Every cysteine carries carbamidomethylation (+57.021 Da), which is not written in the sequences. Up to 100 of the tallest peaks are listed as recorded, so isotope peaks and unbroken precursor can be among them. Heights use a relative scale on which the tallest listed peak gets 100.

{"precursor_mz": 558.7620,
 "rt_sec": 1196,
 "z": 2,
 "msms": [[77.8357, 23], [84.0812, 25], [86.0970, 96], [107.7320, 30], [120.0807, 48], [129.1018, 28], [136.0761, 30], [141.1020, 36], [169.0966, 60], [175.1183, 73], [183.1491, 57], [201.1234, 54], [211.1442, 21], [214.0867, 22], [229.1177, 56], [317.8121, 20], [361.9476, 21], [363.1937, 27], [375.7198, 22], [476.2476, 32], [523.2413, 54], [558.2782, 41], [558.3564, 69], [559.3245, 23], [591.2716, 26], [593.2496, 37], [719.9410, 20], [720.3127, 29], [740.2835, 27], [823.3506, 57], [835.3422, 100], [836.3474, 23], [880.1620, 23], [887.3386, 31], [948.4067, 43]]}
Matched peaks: imm. L/I at 86.0970, a2 at 141.1020, b2 at 169.0966, y1 at 175.1183, int(PI-CO) at 183.1491, int(ID-CO) at 201.1234, int(PI) at 211.1442, int(ID) at 229.1177, y4 at 476.2476, y9^2 at 523.2413, y5 at 591.2716, y6 at 720.3127, y7 at 835.3422, y7 isotope at 836.3474
Leading candidate: APIDEDSVDR (prob. 0.99)
PTMs: none | Calculated mass: 1115.5095 Da | Error: -0.0 ppm | Cleavages seen: 7 of 9 | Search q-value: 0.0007 | Source protein: Coatomer subunit beta (ASPBRDRAFT_174744, A0A1L9UQ15) | Location: 615-624 | Species: Aspergillus brasiliensis | Measured neutral mass: 1115.509 Da

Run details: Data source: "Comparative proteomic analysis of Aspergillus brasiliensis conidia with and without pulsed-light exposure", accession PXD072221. Organism: Aspergillus brasiliensis CBS 101740. The peptides result from digestion with trypsin. Measured on Q Exactive HF.